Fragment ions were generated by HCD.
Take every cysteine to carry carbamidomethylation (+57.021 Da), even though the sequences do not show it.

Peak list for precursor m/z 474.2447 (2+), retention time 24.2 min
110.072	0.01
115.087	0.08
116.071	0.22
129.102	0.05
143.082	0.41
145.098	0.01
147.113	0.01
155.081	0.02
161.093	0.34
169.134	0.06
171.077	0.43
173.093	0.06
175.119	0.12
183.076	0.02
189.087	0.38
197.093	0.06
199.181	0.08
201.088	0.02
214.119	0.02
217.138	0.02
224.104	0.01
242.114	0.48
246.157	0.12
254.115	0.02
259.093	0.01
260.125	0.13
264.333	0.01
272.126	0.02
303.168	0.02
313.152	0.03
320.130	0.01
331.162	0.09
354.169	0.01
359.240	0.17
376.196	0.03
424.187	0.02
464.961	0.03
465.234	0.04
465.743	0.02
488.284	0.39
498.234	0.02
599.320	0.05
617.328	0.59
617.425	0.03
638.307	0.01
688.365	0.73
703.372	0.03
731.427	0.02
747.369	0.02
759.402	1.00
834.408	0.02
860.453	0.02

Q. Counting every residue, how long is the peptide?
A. Residues: 9.

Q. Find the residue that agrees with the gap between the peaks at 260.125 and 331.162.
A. Observed difference: 71.037. Matching residue: alanine (A). Residue mass: 71.037.

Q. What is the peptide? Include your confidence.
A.
1. STAAEELAR	secure

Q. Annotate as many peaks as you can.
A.
mz,ion
759.402,y7
688.365,y6
617.328,y5
242.114,b3-H2O
171.077,b2-H2O
143.082,int. AA
488.284,y4
189.087,b2
161.093,a2
359.240,y3
260.125,b3
175.119,y1
246.157,y2
331.162,b4
115.087,int. AA-CO
173.093,int. TA
599.320,y5-H2O
465.234,parent-H2O++
313.152,b4-H2O
201.088,int. AE
303.168,a4
272.126,int. AAE
860.453,y8
155.081,int. TA-H2O
183.076,int. AE-H2O
254.115,int. AAE-H2O
259.093,int. EE
145.098,int. TA-CO

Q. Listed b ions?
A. b2, b3 and b4.

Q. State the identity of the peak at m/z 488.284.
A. m/z 488.284 is labelled y4, which refers to the last 4 residues (ELAR), charge 1+.

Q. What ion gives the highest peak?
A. The ion at m/z 759.402 is y7, corresponding to the last 7 residues (AAEELAR), charge 1+.

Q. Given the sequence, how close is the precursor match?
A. By calculation the m/z is 474.2433, which means an error of +3.0 ppm.